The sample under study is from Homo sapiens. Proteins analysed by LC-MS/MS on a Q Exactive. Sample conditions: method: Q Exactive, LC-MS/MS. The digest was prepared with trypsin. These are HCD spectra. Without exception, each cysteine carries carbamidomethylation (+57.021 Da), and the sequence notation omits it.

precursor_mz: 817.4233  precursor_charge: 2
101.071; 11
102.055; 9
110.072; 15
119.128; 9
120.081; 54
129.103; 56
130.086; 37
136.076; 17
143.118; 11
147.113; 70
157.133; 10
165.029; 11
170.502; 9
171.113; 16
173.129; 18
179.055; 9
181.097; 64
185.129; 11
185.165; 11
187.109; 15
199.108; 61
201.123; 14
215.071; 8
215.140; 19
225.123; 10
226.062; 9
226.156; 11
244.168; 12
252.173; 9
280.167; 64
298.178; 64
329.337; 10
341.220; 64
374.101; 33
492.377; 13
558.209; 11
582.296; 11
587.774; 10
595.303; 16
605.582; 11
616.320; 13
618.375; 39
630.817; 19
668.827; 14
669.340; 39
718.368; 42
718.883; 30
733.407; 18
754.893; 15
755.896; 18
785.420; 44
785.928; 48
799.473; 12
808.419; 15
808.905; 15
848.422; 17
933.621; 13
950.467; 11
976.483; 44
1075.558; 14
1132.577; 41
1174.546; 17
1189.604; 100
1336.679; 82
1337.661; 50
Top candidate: PTVFGGVQDDMRIAK
How sure: high
Molecular formula: C71H116N20O22S
Precursor error: +1.6 ppm
Explained intensity: 58%
Protein match: Aldehyde dehydrogenase X, mitochondrial (ALDH1B1, P30837)
Measured neutral mass: 1632.832 Da
Marked peaks:
147.113,y1
618.375,y5
733.407,y6
848.422,y7
976.483,y8
1075.558,y9
1132.577,y10
1189.604,y11
595.303,y11 2+
1336.679,y12
668.827,y12 2+
718.368,y13 2+
199.108,b2
298.178,b3
129.103,y1-H2O
130.086,y1-NH3
201.123,y2-NH3
181.097,b2-H2O
280.167,b3-H2O
171.113,a2
808.419,precursor-H2O 2+
808.905,precursor-NH3 2+
157.133,internal IA-CO
185.129,internal IA
101.071,immonium Q
120.081,immonium F